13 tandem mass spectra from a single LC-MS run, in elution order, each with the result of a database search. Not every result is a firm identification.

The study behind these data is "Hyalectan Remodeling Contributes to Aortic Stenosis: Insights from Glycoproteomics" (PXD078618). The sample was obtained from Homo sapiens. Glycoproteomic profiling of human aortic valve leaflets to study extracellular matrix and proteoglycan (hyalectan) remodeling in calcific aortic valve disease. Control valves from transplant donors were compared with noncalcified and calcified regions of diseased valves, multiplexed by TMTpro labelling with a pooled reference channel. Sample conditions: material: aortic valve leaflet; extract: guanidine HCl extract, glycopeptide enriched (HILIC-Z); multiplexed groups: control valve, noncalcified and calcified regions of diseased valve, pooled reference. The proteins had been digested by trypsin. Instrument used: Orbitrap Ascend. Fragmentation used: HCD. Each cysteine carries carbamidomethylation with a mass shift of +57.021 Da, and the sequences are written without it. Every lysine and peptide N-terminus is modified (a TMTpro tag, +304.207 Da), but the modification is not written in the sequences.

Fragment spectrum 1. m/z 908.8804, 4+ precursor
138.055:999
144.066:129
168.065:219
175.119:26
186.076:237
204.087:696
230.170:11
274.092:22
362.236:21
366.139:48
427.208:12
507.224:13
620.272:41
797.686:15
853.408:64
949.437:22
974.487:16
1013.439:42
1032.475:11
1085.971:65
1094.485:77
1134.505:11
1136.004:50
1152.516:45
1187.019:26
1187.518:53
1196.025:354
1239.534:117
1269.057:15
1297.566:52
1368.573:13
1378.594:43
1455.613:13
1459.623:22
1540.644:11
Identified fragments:
175.119 → y1 +R
853.408 → y7
427.208 → y7^2+
1013.439 → y8 +C
507.224 → y8^2+
1239.534 → y10 +PE
620.272 → y10^2+
1368.573 → y11 +E
1455.613 → y12 +S
362.236 → b1 +G
949.437 → b6
138.055 → oxonium HexNAc fragment
144.066 → oxonium HexNAc fragment
168.065 → oxonium HexNAc-2H2O
186.076 → oxonium HexNAc-H2O
204.087 → oxonium HexNAc
366.139 → oxonium HexHexNAc
797.686 → Y1^3+
1094.485 → Y0^2+
1196.025 → Y1^2+
1269.057 → Y1+Fuc^2+
1297.566 → Y2^2+
1378.594 → Y3^2+
1459.623 → Y4^2+
1540.644 → Y5^2+
Likeliest peptide: GPN(HexNAc4Hex3Fuc1)CSEPECPGNCHLR (highly likely)
PTMs: an N-glycan of composition HexNAc4Hex3Fuc1 on N3
Error: +0.2 ppm
Share of listed intensity explained: 91%
Bond coverage: 7 of 15
Observed mass: 3631.492 Da

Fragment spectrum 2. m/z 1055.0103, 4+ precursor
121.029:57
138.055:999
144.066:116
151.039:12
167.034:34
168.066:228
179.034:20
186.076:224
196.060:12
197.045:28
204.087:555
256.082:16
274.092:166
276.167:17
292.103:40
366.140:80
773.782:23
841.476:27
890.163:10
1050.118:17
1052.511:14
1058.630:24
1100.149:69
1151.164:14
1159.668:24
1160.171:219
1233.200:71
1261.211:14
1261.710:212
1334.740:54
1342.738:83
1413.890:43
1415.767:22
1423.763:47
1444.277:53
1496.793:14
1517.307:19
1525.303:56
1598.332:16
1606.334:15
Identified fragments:
276.167 → y2 +TR
1413.890 → b4
138.055 → oxonium HexNAc fragment
144.066 → oxonium HexNAc fragment
168.066 → oxonium HexNAc-2H2O
186.076 → oxonium HexNAc-H2O
204.087 → oxonium HexNAc
274.092 → oxonium NeuAc-H2O
292.103 → oxonium NeuAc
366.140 → oxonium HexHexNAc
773.782 → Y1^3+
841.476 → Y2^3+
890.163 → Y2+Fuc^3+
1058.630 → Y0^2+
1160.171 → Y1^2+
1233.200 → Y1+Fuc^2+
1261.710 → Y2^2+
1334.740 → Y2+Fuc^2+
1342.738 → Y3^2+
1423.763 → Y4^2+
Likeliest peptide: KKEDALN(HexNAc5Hex4Fuc1NeuAc1)ETR (highly likely)
PTMs: an N-glycan of composition HexNAc5Hex4Fuc1NeuAc1 on N7
Error: +0.9 ppm
Share of listed intensity explained: 86%
Bond coverage: 2 of 9
Observed mass: 4216.012 Da

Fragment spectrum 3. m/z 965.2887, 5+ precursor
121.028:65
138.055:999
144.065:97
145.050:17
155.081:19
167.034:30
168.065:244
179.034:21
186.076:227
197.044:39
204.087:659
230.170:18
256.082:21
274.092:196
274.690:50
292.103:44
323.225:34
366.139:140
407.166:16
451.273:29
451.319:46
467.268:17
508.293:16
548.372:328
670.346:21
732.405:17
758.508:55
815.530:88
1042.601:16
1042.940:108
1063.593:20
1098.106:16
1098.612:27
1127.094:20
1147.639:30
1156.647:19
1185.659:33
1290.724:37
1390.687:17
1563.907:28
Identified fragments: none made
Likeliest peptide: no peptide assigned
Observed mass: 4821.407 Da

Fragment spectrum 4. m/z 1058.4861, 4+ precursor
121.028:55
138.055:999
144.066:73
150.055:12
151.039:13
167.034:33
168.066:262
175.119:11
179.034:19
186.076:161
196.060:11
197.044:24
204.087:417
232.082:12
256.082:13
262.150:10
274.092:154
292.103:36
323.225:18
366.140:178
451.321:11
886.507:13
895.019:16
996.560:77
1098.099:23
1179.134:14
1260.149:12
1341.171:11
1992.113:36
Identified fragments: none made
Likeliest peptide: not identified
Observed mass: 4229.915 Da

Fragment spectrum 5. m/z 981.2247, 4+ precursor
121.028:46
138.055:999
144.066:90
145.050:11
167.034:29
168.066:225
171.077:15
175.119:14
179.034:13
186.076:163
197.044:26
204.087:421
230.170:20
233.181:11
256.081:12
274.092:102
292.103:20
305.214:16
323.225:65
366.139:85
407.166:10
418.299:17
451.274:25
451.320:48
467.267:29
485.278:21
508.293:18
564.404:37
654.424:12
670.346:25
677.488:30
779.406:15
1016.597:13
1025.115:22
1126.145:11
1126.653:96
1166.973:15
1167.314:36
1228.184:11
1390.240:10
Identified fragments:
451.320 → y1 +K
564.404 → y2 +L
677.488 → y3 +L
654.424 → b3 +VHI
138.055 → oxonium HexNAc fragment
144.066 → oxonium HexNAc fragment
168.066 → oxonium HexNAc-2H2O
186.076 → oxonium HexNAc-H2O
204.087 → oxonium HexNAc
274.092 → oxonium NeuAc-H2O
292.103 → oxonium NeuAc
366.139 → oxonium HexHexNAc
1025.115 → Y0^2+
1126.653 → Y1^2+
1228.184 → Y2^2+
1390.240 → Y4^2+
305.214 → whole tag
Likeliest peptide: VHIN(HexNAc3Hex6NeuAc1)TTSDSILLK (highly likely)
PTMs: an N-glycan of composition HexNAc3Hex6NeuAc1 on N4
Error: +1.7 ppm
Share of listed intensity explained: 83%
Bond coverage: 4 of 12
Observed mass: 3920.870 Da

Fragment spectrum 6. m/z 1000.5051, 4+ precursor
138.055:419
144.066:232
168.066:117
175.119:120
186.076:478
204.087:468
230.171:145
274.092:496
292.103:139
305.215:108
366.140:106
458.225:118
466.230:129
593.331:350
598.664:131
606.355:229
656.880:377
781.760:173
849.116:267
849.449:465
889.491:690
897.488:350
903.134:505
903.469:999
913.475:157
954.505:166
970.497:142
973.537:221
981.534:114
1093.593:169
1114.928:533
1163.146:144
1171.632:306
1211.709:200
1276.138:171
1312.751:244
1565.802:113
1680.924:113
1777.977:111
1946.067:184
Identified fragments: none made
Likeliest peptide: no reliable match
Observed mass: 3997.991 Da

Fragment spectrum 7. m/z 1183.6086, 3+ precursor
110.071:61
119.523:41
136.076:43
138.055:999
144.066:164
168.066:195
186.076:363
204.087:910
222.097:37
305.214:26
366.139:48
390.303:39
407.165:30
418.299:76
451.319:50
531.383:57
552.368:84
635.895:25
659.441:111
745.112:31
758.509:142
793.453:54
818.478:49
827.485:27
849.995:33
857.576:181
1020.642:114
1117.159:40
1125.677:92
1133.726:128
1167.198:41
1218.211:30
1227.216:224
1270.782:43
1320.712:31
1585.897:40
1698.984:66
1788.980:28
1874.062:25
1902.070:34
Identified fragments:
451.319 → y1 +K
552.368 → y2 +T
418.299 → b1 +L
531.383 → b2 +L
659.441 → b3 +Q
758.509 → b4 +V
857.576 → b5 +V
1020.642 → b6 +Y
1133.726 → b7 +L
1270.782 → b8 +H
635.895 → b8^2+
1585.897 → b11 +SNN
793.453 → b11^2+
1698.984 → b12 +I
849.995 → b12^2+
390.303 → a1
138.055 → oxonium HexNAc fragment
144.066 → oxonium HexNAc fragment
168.066 → oxonium HexNAc-2H2O
186.076 → oxonium HexNAc-H2O
204.087 → oxonium HexNAc
366.139 → oxonium HexHexNAc
818.478 → Y1^3+
1125.677 → Y0^2+
1227.216 → Y1^2+
110.071 → imm(H)
136.076 → imm(Y)
305.214 → whole tag
Likeliest peptide: LLQVVYLHSNN(HexNAc4Hex3)ITK (highly likely)
PTMs: an N-glycan of composition HexNAc4Hex3 on N11
Error: -3.2 ppm
Share of listed intensity explained: 92%
Bond coverage: 11 of 13
Observed mass: 3547.804 Da

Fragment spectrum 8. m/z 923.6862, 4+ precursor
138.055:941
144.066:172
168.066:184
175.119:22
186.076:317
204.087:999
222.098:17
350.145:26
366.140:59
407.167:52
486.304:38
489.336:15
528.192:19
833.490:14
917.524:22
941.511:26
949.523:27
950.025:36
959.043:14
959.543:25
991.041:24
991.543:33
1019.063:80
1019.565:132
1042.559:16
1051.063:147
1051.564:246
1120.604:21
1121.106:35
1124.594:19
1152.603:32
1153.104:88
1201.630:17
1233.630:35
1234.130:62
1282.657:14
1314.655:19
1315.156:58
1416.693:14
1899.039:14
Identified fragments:
175.119 → y1 +R
486.304 → y4 +PTL
833.490 → y7 +SFL
1152.603 → b8
1124.594 → a8
138.055 → oxonium HexNAc fragment
144.066 → oxonium HexNAc fragment
168.066 → oxonium HexNAc-2H2O
186.076 → oxonium HexNAc-H2O
204.087 → oxonium HexNAc
366.140 → oxonium HexHexNAc
528.192 → oxonium Hex2HexNAc
949.523 → Y0^2+
1051.063 → Y1^2+
1233.630 → Y3^2+
1314.655 → Y4^2+
950.025 → Y0^2+ isotope
1051.564 → Y1^2+ isotope
1234.130 → Y3^2+ isotope
1315.156 → Y4^2+ isotope
Likeliest peptide: M(ox)IENGSLSFLPTLR plus an N-glycan near 1794 Da; its composition is open (highly likely)
Observed mass: 3690.716 Da

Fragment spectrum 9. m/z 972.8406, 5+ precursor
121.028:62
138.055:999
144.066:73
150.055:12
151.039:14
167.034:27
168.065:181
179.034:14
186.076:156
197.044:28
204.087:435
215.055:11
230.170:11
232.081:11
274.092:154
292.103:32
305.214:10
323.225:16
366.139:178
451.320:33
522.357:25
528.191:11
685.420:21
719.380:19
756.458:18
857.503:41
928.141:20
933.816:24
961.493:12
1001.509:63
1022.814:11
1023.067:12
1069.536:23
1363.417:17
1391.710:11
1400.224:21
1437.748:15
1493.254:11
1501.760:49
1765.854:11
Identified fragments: none made
Likeliest peptide: unidentified
Observed mass: 4859.167 Da

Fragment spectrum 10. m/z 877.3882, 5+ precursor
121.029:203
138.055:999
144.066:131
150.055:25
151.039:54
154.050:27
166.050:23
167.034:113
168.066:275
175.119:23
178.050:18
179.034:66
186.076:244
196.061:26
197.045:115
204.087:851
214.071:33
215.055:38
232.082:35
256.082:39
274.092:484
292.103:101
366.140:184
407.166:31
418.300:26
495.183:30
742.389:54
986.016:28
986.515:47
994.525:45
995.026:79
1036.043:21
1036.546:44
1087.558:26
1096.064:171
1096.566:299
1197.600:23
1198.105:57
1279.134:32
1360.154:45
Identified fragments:
175.119 → y1 +R
742.389 → y5
418.300 → b1 +L
138.055 → oxonium HexNAc fragment
144.066 → oxonium HexNAc fragment
168.066 → oxonium HexNAc-2H2O
186.076 → oxonium HexNAc-H2O
204.087 → oxonium HexNAc
366.140 → oxonium HexHexNAc
994.525 → Y0^2+
1096.064 → Y1^2+
1197.600 → Y2^2+
995.026 → Y0^2+ isotope
1096.566 → Y1^2+ isotope
1198.105 → Y2^2+ isotope
Likeliest peptide: LANLTQGEDQYYLR, glycosylated (about 2394 Da of glycan, composition uncertain), taking the precursor as the M+1 isotope peak (highly likely)
Observed mass: 4381.905 Da

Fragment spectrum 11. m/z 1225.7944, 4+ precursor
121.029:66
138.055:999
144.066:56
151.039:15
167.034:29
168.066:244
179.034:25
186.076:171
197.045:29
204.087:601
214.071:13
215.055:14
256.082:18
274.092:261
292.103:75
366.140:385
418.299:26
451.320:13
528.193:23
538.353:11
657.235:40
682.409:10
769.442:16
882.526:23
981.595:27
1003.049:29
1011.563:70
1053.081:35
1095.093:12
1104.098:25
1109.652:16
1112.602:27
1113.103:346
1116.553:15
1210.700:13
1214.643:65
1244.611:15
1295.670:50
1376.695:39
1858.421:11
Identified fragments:
451.320 → y1 +K
538.353 → y2 +S
418.299 → b1 +I
682.409 → b3 +TY
769.442 → b4 +S
882.526 → b5 +I
981.595 → b6 +V
1109.652 → b7 +Q
1210.700 → b8 +T
138.055 → oxonium HexNAc fragment
144.066 → oxonium HexNAc fragment
168.066 → oxonium HexNAc-2H2O
186.076 → oxonium HexNAc-H2O
204.087 → oxonium HexNAc
274.092 → oxonium NeuAc-H2O
292.103 → oxonium NeuAc
366.140 → oxonium HexHexNAc
528.193 → oxonium Hex2HexNAc
657.235 → oxonium HexHexNAcNeuAc
1011.563 → Y0^2+
1113.103 → Y1^2+
1214.643 → Y2^2+
1295.670 → Y3^2+
1376.695 → Y4^2+
Likeliest peptide: ITYSIVQTNCSK with an N-glycan of about 2878 Da, composition not settled (highly likely)
Observed mass: 4899.148 Da

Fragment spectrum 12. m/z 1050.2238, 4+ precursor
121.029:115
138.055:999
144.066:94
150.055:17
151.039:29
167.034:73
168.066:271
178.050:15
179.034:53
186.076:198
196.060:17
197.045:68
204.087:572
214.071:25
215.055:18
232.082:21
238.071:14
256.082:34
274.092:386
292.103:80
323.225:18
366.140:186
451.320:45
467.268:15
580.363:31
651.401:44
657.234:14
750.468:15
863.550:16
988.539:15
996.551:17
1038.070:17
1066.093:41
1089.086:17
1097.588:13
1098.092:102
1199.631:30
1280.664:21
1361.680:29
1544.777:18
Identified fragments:
451.320 → y1 +K
580.363 → y2 +E
651.401 → y3 +A
750.468 → y4 +V
863.550 → y5 +L
138.055 → oxonium HexNAc fragment
144.066 → oxonium HexNAc fragment
168.066 → oxonium HexNAc-2H2O
186.076 → oxonium HexNAc-H2O
204.087 → oxonium HexNAc
274.092 → oxonium NeuAc-H2O
292.103 → oxonium NeuAc
366.140 → oxonium HexHexNAc
657.234 → oxonium HexHexNAcNeuAc
996.551 → Y0^2+
1098.092 → Y1^2+
1199.631 → Y2^2+
1280.664 → Y3^2+
1361.680 → Y4^2+
Likeliest peptide: N(HexNAc4Hex5NeuAc2)M(ox)TLFSDLVAEK with an M+1 precursor (highly likely)
PTMs: an N-glycan of composition HexNAc4Hex5NeuAc2 on N1 and oxidation on M2
Share of listed intensity explained: 83%
Bond coverage: 5 of 11
Observed mass: 4196.866 Da (M+1 peak)

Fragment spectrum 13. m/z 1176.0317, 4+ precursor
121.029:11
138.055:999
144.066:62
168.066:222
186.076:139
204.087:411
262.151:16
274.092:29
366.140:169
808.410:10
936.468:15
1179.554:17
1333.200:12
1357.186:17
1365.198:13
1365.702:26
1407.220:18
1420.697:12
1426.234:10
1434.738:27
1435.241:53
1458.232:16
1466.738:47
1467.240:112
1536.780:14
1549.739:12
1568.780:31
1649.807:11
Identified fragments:
262.151 → y2 +SR
808.410 → y6
936.468 → y7 +Q
1179.554 → y9 +NE
1420.697 → y11 +QL
1549.739 → y12 +E
138.055 → oxonium HexNAc fragment
144.066 → oxonium HexNAc fragment
168.066 → oxonium HexNAc-2H2O
186.076 → oxonium HexNAc-H2O
204.087 → oxonium HexNAc
366.140 → oxonium HexHexNAc
1365.198 → Y0^2+
1466.738 → Y1^2+
1365.702 → Y0^2+ isotope
1467.240 → Y1^2+ isotope
Likeliest peptide: M(ox)LNTSSLLEQLNEQFNWVSR with an N-glycan of about 1972 Da, composition not settled (highly likely)
Observed mass: 4700.098 Da